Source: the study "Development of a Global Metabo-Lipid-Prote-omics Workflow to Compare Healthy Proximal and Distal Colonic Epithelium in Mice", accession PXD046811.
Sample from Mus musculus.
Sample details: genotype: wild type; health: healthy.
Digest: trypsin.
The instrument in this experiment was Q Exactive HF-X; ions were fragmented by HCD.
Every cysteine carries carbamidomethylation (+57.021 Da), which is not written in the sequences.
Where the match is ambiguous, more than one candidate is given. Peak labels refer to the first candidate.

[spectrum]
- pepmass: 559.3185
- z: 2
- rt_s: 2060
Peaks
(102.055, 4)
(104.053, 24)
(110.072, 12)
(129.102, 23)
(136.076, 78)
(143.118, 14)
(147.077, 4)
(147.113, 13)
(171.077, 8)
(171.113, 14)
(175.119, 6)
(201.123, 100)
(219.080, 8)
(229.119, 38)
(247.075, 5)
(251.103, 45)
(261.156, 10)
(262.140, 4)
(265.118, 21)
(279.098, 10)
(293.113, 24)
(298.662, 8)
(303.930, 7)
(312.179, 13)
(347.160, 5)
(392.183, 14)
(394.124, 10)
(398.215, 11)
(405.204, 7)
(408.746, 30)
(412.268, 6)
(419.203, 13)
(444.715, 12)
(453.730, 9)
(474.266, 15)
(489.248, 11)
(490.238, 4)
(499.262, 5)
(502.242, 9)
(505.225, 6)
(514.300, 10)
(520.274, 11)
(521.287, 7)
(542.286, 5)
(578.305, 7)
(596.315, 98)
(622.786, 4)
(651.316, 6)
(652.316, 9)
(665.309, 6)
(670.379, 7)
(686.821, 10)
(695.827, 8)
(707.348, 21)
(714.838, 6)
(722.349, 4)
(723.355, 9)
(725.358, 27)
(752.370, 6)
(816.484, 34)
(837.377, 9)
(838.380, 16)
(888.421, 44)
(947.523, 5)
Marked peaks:
147.113: y_1
412.268: y_3
816.484: y_7
408.746: y_7++
947.523: y_8
474.266: y_8++
171.113: b_2
129.102: y_1-H2O
143.118: a_2
104.053: Imm-M
110.072: Imm-H
Best hit: GIMPGHIHKK [low]